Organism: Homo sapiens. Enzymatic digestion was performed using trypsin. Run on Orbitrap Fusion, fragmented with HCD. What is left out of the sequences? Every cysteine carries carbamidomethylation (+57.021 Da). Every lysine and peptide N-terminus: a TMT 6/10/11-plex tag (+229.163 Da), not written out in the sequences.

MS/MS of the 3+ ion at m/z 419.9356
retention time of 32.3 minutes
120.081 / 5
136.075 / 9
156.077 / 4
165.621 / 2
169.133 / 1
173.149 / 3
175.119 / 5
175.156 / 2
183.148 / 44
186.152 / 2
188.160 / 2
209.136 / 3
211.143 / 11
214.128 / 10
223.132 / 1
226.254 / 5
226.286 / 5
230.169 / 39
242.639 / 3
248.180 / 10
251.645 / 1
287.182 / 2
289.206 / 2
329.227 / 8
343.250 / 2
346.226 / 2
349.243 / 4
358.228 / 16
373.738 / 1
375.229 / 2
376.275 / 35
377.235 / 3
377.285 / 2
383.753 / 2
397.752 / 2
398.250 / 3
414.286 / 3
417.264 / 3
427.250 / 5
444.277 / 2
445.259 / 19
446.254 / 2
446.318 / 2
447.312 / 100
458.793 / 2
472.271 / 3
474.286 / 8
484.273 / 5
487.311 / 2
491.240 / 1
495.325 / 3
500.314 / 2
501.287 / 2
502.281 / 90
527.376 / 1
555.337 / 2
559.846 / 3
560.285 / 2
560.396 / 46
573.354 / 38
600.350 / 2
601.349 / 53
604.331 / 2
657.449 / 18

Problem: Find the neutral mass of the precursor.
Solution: Subtract 1.00728 from the m/z and multiply the result by 3: 1256.785 Da.

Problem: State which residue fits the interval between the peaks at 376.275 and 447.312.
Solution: It works out to 71.037, which fits alanine (A) (residue mass 71.037).

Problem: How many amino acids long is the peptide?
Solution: It has 8 residues.

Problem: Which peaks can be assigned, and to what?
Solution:
376.275  y1 +K
447.312  y2 +A
560.396  y3 +L
657.449  y4 +P
329.227  y4(2+)
358.228  b1 +Q
445.259  b2 +S
502.281  b3 +G
601.349  b4 +V
427.250  b2-18
484.273  b3-18
417.264  a2
474.286  a3
573.354  a4
183.148  int PL-28
211.143  int PL
230.169  intact tag

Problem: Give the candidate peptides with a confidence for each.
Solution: QSGVPLAK
Match confidence: 99%